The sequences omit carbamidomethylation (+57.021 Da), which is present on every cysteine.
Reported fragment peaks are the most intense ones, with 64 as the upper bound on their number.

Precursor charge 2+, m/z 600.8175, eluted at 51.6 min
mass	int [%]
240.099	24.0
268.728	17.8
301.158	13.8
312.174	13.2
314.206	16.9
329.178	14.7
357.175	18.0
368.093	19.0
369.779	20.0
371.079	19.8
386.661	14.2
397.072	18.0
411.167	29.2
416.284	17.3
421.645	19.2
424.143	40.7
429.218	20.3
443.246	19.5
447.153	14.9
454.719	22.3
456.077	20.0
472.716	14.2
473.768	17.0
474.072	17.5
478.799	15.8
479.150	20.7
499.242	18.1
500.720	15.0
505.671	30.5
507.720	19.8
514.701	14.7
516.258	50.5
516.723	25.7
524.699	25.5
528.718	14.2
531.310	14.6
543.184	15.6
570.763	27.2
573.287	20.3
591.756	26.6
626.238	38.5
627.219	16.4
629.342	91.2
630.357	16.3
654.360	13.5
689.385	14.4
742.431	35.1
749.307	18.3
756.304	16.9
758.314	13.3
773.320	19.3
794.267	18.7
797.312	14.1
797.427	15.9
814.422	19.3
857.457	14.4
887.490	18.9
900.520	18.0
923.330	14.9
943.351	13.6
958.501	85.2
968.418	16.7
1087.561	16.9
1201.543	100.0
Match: LETDILFGHR
Confidence: 0.99
Could also be: nothing close
PTMs: none | Precursor mass error: -7.8 ppm | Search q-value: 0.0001 | Protein match: Chronophin (PDXP, Q3ZBF9) | Location: 240-249 | Species: Bos taurus | Observed mass: 1199.620 Da | Residues the ladder does not order: F7-G8, H9-R10
Ions assigned:
  312.174 y(2)
  443.246 int(TDIL)
  499.242 y(4)-NH3
  516.258 y(4)
  629.342 y(5)
  742.431 y(6)
  814.422 b(7)-H2O
  857.457 y(7)
  958.501 y(8)
  1087.561 y(9)

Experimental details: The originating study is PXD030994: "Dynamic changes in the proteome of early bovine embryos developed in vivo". The sample originates from Bos taurus. The study follows proteome changes across preimplantation development of bovine embryos produced in vivo in superovulated, inseminated donor cows. Pools of embryos at successive stages (8-12 cell, morula, compact morula, blastocyst in these runs) were compared by label-free spectral counting, with pairwise comparisons between consecutive stages. Recorded for this sample: strain: Holstein (donor dams); material: pooled embryos; setting: developed in vivo; time: blastocyst. Proteolytic enzyme: trypsin. Mass spectrometer used: timsTOF Pro.